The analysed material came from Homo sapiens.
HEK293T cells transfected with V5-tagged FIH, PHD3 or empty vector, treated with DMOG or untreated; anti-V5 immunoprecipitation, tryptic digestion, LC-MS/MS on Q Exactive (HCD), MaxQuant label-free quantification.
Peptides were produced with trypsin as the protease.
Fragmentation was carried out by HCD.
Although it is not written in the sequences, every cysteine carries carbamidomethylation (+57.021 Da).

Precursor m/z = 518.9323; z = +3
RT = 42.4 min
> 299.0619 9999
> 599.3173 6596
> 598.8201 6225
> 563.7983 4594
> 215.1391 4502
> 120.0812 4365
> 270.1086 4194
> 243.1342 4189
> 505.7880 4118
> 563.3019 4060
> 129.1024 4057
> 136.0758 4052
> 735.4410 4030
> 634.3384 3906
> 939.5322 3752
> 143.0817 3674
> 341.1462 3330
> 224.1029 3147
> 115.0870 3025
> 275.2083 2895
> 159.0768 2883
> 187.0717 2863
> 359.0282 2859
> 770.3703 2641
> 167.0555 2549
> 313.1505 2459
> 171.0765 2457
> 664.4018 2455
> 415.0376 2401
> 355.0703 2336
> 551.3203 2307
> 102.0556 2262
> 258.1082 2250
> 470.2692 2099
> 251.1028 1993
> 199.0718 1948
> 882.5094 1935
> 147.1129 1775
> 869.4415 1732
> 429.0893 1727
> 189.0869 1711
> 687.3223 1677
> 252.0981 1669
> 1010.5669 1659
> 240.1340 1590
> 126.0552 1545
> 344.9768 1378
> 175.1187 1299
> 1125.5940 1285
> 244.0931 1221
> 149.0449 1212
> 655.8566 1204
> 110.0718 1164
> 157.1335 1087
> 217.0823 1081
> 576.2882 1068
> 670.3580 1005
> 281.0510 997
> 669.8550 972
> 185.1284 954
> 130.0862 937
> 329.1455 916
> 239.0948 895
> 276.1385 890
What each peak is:
y1+ 147.1129
y2+ 275.2083
y4+ 551.3203
y5+ 664.4018
y6+ 735.4410
y7+ 882.5094
y8+ 939.5322
y8++ 470.2692
y9+ 1010.5669
y9++ 505.7880
y10+ 1125.5940
y10++ 563.3019
y11++ 598.8201
y12++ 634.3384
y13++ 669.8550
b2+ 217.0823
y1-H2O+ 129.1024
y1-NH3+ 130.0862
b2-H2O+ 199.0718
b3-H2O+ 270.1086
b4-H2O+ 341.1462
a1+ 102.0556
a2+ 189.0869
int DAG 244.0931
int AAD 258.1082
int AAAD 329.1455
immonium F 120.0812
y10++ isotope 563.7983
y11++ isotope 599.3173
y13++ isotope 670.3580
Proposed peptide: ESAAADAGFALFEKK (0.99)
Modified residues: none
Calculated mass: 1553.7726 Da
Explained intensity: 51%
Order taken from the database: E1-S2, F12-E13